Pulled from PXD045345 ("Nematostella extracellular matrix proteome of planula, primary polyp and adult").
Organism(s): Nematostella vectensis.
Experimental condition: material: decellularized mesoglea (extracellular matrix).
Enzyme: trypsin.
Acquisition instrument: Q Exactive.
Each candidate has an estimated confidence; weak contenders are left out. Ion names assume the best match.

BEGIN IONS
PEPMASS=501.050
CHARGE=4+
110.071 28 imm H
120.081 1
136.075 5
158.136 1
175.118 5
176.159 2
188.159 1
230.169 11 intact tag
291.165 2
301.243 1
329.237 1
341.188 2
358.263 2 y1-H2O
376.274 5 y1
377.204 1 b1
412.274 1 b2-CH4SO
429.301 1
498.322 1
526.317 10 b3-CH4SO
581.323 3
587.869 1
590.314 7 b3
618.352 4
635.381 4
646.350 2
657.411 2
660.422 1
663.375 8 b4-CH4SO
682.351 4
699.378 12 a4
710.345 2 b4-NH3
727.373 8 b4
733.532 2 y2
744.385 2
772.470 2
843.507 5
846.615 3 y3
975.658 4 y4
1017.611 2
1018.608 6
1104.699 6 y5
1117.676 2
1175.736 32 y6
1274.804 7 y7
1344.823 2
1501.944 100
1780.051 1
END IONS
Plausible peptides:
1) (+229.16)-M(+15.99)VNHVAEELK(+229.16)K(+229.16) [firm, 99%]
Calculated monoisotopic mass: 2000.1697 Da; Explained intensity: 47%; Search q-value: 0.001; Species: Nematostella vectensis; Neutral mass: 2000.171 Da